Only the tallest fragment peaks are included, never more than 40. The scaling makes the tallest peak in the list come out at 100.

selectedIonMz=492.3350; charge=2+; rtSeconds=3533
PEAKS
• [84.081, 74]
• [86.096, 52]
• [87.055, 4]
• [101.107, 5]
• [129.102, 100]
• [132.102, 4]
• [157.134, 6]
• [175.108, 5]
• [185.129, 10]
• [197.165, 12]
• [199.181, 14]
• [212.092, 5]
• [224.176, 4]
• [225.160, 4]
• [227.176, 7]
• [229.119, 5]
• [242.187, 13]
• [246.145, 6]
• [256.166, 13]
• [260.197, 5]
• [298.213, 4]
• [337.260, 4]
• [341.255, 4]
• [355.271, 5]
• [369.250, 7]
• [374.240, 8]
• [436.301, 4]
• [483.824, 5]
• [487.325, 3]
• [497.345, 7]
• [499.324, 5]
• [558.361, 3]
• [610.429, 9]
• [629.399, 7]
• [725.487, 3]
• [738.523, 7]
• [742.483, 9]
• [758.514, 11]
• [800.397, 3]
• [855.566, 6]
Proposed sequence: KLIAALKNL (99%)
Elemental formula: C46H86N12O11 | Calculated monoisotopic mass: 982.6539 Da | Explained intensity: 58% | Bonds covered: 8 of 8 | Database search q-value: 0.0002 | Measured neutral mass: 982.655 Da | Order taken from the database: none
Matched peaks:
- 132.102: y1
- 246.145: y2
- 374.240: y3
- 487.325: y4
- 558.361: y5
- 629.399: y6
- 742.483: y7
- 855.566: y8
- 242.187: b2
- 355.271: b3
- 497.345: b5
- 610.429: b6
- 738.523: b7
- 229.119: y2-NH3
- 224.176: b2-H2O
- 225.160: b2-NH3
- 337.260: b3-H2O
- 101.107: a1
- 483.824: prec-NH3++
- 256.166: internal-IAA
- 298.213: internal-LIA
- 369.250: internal-LIAA
- 84.081: imm(K-NH3)
- 86.096: imm(L/I)
- 87.055: imm(N)

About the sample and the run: The sample material stems from Homo sapiens. Sample conditions: run type: fraction series; strain: SK-N-MC expressing HLA-A*02:01; material: cells; health: Ewing sarcoma; treatment: interferon gamma; dose: 100 IU/mL; time: 24 h; extract: HLA class I peptides (bb7.2 immunoprecipitation); fraction: 4. These peptides were analyzed without prior protease digestion. Instrument = Orbitrap Fusion; fragmentation = HCD.